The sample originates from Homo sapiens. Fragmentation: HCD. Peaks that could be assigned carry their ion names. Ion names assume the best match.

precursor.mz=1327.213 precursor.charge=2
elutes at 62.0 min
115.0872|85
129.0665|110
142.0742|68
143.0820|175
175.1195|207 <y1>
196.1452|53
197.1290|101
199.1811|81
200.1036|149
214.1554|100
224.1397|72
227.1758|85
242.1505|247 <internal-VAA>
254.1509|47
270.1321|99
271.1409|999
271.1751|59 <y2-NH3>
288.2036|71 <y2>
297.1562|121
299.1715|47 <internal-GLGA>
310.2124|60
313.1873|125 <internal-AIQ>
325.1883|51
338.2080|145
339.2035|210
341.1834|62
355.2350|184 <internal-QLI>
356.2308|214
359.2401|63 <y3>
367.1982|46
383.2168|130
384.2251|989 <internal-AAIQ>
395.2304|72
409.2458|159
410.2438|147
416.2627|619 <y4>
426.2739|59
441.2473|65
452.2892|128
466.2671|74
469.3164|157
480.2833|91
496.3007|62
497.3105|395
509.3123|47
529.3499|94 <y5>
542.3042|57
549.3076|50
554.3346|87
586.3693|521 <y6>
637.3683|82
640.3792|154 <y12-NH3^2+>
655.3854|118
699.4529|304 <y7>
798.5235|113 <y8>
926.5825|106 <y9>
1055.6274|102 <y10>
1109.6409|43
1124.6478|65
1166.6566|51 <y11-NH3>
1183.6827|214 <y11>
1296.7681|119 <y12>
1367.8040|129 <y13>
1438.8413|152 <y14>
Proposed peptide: [Carbamyl]-AQLIGTC[Carbamidomethyl]SQNVAAIQEQVLGLGALR - firm
Elemental formula: C112H193N35O37S | Theoretical neutral mass: 2652.4017 Da | Species: Homo sapiens | Observed mass: 2652.411 Da | Residues whose order the peaks leave open: A1-V11